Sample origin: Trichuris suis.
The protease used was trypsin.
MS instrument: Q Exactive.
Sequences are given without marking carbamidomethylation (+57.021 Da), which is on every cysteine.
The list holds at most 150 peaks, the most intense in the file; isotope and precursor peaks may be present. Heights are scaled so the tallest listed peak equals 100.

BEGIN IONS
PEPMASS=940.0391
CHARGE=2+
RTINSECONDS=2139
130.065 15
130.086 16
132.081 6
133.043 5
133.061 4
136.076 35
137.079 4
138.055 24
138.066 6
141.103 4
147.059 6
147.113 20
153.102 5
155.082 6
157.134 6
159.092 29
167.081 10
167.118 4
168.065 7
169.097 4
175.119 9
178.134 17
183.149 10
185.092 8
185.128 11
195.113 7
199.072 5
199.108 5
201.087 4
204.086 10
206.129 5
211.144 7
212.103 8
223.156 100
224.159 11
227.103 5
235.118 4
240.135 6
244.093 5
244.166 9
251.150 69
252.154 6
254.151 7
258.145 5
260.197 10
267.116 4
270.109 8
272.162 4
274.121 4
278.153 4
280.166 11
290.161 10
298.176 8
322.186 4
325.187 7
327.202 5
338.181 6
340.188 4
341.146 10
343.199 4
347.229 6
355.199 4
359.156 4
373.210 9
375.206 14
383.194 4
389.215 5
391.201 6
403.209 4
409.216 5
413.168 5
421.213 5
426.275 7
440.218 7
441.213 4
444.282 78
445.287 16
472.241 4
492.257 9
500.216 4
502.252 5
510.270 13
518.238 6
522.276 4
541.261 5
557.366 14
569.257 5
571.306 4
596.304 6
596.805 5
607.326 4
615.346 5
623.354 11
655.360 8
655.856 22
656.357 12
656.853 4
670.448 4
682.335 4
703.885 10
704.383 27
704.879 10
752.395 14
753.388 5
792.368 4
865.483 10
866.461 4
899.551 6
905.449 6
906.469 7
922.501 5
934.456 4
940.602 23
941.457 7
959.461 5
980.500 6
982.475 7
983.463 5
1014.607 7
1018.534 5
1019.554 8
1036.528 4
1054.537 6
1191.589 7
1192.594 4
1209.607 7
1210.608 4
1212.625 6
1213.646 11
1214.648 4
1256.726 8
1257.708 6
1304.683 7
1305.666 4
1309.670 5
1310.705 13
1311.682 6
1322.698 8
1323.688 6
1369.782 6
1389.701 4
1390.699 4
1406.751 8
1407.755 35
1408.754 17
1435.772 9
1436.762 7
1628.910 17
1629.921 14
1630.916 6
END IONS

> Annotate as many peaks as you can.
- y_1 +K, 147.113
- y_2 +L, 260.197
- y_3 +S, 347.229
- y_4 +P, 444.282
- y_5 +L, 557.366
- y_6 +L, 670.448
- y_8 +QT, 899.551
- y_11 +EID, 1256.726
- y_12 +I, 1369.782
- y_15 +STA, 1628.910
- b_2 +HI, 251.150
- b_3 +S, 338.181
- b_5 +TA, 510.270
- b_6 +I, 623.354
- b_7 +E, 752.395
- b_8 +I, 865.483
- b_9 +D, 980.500
- b_11 +QT, 1209.607
- b_12 +L, 1322.698
- b_13 +L, 1435.772
- y_1-NH3, 130.086
- y_4-H2O, 426.275
- b_4-H2O, 421.213
- b_5-H2O, 492.257
- b_11-H2O, 1191.589
- b_11-H2O++, 596.304
- b_12-H2O, 1304.683
- b_12-NH3, 1305.666
- a_2, 223.156
- int(AI-CO), 157.134
- int(PS-H2O), 167.081
- int(LP-CO), 183.149
- int(PS), 185.092
- int(AI), 185.128
- int(LP), 211.144
- int(DQ), 244.093
- int(LPS-H2O), 280.166
- int(LPS), 298.176
- int(QTL-H2O), 325.187
- int(QTL), 343.199
- int(ISTA), 373.210
- a_2 isotope, 224.159
- b_2 isotope, 252.154
- y_4 isotope, 445.287
- b_11-H2O++ isotope, 596.805
- b_11-H2O isotope, 1192.594
- b_11 isotope, 1210.608
- y_15 isotope, 1629.921
- y_15 2nd isotope, 1630.916

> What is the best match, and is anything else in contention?
HISTAIEIDQTLLPSLK
ID confidence: 90%